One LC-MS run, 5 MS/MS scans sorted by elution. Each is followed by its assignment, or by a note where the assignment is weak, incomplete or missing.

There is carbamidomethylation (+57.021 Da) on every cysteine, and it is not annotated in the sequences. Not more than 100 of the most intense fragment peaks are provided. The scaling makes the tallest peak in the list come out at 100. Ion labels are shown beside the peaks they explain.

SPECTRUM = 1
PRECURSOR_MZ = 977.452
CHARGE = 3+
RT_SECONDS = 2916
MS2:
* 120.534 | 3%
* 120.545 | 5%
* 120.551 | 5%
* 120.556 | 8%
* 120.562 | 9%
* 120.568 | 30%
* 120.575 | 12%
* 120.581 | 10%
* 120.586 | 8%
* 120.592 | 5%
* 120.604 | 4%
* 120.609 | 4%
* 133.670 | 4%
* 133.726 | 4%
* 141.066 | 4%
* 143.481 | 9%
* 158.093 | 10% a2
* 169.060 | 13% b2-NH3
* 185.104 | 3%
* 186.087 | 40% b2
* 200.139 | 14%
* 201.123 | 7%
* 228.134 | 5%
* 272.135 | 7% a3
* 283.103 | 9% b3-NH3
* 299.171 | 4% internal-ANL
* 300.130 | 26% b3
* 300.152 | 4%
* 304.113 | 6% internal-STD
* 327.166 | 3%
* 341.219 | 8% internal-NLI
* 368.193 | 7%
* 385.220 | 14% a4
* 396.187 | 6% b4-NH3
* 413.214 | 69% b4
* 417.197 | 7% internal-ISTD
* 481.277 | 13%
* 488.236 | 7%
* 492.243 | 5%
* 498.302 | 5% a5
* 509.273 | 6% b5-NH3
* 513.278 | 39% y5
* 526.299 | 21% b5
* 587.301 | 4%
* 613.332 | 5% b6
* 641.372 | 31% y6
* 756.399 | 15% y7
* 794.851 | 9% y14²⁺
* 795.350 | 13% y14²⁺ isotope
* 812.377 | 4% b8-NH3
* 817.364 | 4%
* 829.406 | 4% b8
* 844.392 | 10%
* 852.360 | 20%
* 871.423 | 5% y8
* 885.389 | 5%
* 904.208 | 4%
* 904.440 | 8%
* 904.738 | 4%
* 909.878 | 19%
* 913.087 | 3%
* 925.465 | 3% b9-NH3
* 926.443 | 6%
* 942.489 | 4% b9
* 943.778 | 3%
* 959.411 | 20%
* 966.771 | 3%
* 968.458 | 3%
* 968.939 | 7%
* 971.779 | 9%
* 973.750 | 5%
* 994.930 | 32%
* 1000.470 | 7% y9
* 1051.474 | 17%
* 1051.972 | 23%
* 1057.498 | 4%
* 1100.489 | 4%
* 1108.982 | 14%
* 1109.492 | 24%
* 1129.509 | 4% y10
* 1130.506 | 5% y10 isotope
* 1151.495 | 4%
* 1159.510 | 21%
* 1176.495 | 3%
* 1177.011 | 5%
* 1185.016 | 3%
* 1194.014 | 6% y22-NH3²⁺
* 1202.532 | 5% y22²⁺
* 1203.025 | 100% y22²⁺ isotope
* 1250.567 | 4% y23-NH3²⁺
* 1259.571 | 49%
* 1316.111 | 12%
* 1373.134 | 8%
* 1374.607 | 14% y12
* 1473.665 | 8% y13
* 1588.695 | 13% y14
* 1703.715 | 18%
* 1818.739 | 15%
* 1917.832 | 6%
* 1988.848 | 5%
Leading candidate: NANLISTDIAVDNDVNMEEDDKPGPSR with an M+1 precursor
Certainty: 90%
Cleavages seen: 16 of 26
Residues the ladder does not order: N1-A2, T7-D8, A10-N13, N16-M17, P23-R27

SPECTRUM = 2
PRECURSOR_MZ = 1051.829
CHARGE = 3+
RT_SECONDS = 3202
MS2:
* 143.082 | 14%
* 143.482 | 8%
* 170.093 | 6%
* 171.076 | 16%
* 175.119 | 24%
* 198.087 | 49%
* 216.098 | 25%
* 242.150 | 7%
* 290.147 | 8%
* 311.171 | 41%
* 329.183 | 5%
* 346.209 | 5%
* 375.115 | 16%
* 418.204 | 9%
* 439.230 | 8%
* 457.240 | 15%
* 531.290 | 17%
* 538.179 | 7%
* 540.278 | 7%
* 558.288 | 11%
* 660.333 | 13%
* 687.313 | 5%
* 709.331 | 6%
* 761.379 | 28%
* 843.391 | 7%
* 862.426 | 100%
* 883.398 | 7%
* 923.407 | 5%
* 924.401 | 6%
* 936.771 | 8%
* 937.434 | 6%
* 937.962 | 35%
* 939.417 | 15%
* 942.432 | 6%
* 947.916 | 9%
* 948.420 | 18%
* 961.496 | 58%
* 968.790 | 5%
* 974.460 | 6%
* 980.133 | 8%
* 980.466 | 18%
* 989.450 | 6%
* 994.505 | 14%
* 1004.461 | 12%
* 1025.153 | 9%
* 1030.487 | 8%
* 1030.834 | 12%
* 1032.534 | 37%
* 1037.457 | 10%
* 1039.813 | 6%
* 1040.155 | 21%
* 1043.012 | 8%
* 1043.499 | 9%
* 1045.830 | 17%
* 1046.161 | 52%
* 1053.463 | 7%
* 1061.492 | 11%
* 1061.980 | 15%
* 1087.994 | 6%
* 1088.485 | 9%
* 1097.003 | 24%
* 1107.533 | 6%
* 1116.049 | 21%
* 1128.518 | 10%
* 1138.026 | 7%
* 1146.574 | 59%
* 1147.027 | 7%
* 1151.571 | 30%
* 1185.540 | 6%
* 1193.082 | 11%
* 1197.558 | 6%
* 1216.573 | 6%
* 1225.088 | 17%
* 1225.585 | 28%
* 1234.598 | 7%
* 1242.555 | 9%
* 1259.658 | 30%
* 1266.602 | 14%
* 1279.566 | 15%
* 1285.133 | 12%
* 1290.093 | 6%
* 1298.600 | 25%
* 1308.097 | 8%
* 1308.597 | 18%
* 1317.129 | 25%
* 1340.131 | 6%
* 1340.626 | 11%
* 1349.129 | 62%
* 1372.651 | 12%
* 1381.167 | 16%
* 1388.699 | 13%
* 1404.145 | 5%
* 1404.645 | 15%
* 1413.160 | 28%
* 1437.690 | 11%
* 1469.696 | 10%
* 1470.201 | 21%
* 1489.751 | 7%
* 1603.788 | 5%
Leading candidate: unknown

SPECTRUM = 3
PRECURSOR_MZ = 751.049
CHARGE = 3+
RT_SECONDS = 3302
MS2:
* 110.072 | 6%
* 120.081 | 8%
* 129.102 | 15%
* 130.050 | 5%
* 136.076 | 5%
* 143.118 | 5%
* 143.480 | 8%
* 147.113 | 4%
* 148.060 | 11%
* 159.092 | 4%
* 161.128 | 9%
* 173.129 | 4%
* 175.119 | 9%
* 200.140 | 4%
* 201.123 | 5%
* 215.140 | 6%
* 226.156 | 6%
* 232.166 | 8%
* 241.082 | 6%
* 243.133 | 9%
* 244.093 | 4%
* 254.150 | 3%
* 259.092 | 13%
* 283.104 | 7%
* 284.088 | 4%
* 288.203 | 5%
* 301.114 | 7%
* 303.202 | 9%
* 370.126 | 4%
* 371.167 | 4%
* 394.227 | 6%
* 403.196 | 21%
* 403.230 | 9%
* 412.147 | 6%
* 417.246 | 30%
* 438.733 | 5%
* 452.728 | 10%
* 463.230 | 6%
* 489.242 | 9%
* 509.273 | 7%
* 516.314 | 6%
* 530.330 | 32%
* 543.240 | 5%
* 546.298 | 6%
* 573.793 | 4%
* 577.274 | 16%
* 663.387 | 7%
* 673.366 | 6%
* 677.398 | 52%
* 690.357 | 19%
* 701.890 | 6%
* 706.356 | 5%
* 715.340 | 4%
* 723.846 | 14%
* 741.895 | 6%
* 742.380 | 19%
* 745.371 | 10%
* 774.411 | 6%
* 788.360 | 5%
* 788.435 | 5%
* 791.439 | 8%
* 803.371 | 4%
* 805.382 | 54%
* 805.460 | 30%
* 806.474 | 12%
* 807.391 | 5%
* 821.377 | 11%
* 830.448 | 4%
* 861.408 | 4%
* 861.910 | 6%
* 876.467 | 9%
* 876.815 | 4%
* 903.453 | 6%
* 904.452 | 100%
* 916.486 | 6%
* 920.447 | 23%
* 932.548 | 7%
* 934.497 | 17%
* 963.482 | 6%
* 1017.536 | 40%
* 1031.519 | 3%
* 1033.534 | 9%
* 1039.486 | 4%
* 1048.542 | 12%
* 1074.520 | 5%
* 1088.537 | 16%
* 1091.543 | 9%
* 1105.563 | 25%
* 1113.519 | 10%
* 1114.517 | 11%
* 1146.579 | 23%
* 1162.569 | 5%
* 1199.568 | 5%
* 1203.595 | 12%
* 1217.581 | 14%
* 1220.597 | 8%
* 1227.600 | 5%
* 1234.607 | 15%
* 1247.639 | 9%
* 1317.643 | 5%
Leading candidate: unidentified

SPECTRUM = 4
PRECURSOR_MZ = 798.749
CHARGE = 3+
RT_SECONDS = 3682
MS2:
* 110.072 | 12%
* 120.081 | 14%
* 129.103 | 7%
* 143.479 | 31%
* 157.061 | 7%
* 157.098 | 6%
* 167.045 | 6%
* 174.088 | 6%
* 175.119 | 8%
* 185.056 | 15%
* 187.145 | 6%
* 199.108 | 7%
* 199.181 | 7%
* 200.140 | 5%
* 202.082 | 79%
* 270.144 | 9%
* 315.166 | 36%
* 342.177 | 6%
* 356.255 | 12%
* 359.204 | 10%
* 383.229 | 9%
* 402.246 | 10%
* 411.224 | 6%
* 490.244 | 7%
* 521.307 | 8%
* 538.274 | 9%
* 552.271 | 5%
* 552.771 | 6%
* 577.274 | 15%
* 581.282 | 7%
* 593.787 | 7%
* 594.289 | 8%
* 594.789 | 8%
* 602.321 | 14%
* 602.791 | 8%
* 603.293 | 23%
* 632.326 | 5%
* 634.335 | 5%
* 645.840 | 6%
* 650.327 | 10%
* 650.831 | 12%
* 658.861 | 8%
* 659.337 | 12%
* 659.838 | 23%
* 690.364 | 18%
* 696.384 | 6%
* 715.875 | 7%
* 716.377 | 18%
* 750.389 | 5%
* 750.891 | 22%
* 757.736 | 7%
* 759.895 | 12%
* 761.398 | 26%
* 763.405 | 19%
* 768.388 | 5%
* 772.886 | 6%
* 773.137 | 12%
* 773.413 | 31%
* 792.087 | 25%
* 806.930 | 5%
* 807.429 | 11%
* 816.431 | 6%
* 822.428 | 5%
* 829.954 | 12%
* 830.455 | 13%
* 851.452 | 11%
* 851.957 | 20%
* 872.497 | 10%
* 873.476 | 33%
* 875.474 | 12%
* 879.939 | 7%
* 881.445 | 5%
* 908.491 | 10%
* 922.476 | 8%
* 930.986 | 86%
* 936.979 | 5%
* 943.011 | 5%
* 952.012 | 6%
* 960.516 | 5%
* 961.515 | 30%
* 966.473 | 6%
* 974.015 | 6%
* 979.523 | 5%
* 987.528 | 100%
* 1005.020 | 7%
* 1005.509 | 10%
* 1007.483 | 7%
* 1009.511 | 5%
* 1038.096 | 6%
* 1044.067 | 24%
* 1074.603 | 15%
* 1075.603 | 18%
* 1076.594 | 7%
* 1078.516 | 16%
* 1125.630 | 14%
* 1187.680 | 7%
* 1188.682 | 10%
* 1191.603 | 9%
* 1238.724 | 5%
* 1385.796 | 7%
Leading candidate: unknown

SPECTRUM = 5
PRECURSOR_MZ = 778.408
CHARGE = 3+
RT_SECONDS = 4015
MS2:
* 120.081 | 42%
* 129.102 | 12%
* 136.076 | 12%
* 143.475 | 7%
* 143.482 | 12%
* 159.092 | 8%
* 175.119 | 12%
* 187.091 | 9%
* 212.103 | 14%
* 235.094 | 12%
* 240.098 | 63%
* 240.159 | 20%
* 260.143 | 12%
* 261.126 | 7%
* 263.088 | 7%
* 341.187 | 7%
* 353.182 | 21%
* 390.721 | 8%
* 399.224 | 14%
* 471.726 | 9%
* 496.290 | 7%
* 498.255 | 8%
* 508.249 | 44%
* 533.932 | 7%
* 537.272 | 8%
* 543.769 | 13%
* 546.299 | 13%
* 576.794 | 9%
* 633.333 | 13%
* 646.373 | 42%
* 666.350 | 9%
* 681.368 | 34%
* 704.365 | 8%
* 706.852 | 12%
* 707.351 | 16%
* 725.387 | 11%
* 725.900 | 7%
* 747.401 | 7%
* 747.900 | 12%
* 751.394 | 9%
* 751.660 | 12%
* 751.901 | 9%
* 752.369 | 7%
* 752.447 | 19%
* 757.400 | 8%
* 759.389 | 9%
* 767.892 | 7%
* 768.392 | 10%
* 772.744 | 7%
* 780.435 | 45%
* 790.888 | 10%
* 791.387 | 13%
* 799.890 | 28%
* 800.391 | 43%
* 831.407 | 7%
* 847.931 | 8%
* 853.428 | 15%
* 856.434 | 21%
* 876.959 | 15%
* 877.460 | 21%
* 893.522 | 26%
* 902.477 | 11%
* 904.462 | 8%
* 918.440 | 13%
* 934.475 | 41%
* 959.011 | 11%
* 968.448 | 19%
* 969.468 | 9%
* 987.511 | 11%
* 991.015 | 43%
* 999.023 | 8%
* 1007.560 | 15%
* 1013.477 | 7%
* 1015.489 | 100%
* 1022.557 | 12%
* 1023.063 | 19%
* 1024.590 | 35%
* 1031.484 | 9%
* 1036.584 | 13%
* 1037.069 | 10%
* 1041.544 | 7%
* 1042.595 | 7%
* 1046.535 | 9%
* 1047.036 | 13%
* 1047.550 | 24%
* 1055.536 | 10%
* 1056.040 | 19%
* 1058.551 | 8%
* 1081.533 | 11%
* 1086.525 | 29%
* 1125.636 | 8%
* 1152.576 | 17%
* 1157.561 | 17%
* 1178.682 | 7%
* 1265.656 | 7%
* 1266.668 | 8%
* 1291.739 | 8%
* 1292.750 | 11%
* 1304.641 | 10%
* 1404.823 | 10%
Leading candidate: none found

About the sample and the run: Protease for the digest: trypsin. Spectra were acquired on Orbitrap Ascend.